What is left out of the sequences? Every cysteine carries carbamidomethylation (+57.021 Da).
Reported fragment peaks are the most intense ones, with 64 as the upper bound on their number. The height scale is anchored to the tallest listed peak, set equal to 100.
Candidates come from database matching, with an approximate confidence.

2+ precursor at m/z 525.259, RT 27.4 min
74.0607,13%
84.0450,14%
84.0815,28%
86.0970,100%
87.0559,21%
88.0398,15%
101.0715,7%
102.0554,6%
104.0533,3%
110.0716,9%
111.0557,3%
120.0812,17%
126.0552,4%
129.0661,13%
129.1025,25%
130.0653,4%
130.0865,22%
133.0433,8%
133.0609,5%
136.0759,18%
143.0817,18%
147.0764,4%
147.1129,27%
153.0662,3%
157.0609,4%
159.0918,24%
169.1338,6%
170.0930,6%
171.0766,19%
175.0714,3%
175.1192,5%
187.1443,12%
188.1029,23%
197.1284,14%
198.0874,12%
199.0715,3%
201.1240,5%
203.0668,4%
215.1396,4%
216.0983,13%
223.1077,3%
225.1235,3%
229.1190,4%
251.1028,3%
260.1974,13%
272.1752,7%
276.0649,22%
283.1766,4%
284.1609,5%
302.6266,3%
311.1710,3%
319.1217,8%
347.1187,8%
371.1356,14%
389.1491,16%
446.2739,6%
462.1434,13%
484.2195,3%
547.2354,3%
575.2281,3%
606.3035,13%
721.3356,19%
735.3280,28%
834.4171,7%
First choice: NTIDCWIK (99%)
Modifications: only the fixed ones | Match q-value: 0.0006 | From protein: ADP/ATP translocase (PF3D7_1037300, Q8IJ34) | Residues: 256-263
Fragment annotation: {"74.0607": "Imm-T", "84.0815": "Imm-K-NH3", "86.0970": "Imm-L/I", "87.0559": "a1", "88.0398": "Imm-D", "129.1025": "y1-H2O", "130.0865": "y1-NH3", "133.0433": "Imm-C(cam)", "147.1129": "y1", "159.0918": "Imm-W", "187.1443": "internal TI-CO", "188.1029": "a2", "197.1284": "internal TI-H2O", "198.0874": "b2-H2O", "199.0715": "b2-NH3", "201.1240": "internal ID-CO", "215.1396": "internal TI", "216.0983": "b2", "229.1190": "internal ID", "260.1974": "y2", "276.0649": "internal DC", "311.1710": "b3-H2O", "319.1217": "internal CW-CO", "347.1187": "internal CW", "389.1491": "internal IDC", "446.2739": "y3", "462.1434": "internal DCW", "575.2281": "internal IDCW", "606.3035": "y4", "721.3356": "y5", "834.4171": "y6"}

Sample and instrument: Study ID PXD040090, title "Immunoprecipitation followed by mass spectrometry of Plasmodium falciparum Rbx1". Sample source (organism): Plasmodium falciparum 3D7. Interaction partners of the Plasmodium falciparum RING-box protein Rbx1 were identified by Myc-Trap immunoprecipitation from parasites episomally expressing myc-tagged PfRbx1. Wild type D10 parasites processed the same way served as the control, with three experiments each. Digestion was done with trypsin. Measured on Q Exactive HF (HCD).